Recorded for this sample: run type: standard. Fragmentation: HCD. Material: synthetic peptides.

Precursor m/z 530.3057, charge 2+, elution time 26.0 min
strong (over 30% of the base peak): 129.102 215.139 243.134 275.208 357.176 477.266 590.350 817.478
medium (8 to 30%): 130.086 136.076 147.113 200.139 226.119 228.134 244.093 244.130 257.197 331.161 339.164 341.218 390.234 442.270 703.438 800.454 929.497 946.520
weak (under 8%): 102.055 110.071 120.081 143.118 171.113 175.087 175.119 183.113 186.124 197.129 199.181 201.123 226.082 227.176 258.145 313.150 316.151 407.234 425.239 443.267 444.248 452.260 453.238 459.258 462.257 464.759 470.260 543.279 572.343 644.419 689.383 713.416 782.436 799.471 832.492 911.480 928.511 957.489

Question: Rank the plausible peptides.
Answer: LENLLSDKK (very strong, 99%)

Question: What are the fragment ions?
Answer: imm(E) at 102.055, y1-H2O at 129.102, y1-NH3 at 130.086, y1 at 147.113, internal LS-H2O at 183.113, internal LL-CO at 199.181, internal NL-CO at 200.139, internal LS at 201.123, a2 at 215.139, internal EN-H2O at 226.082, internal LL at 227.176, internal NL at 228.134, b2 at 243.134, internal EN at 244.093, internal DK at 244.130, y2-H2O at 257.197, y2 at 275.208, internal SDK-H2O at 313.150, internal LSD at 316.151, internal SDK at 331.161, b3-H2O at 339.164, internal NLL at 341.218, b3 at 357.176, y3 at 390.234, internal LSDK at 444.248, b4-NH3 at 453.238, y4-H2O at 459.258, y8-H2O(2+) at 464.759, b4 at 470.260, y4 at 477.266, y5-H2O at 572.343, y5 at 590.350, y6 at 703.438, y7-H2O at 799.471, y7-NH3 at 800.454, y7 at 817.478, y8-H2O at 928.511, y8-NH3 at 929.497, y8 at 946.520

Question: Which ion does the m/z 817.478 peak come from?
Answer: Peak m/z 817.478 -> y7: the last 7 residues (NLLSDKK), charge 1+.

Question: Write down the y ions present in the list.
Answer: y1, y2, y3, y4, y5, y6, y7 and y8.

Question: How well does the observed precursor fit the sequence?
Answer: The calculated value is m/z 530.3059, and the resulting error is -0.3 ppm.

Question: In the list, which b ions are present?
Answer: b2, b3 and b4.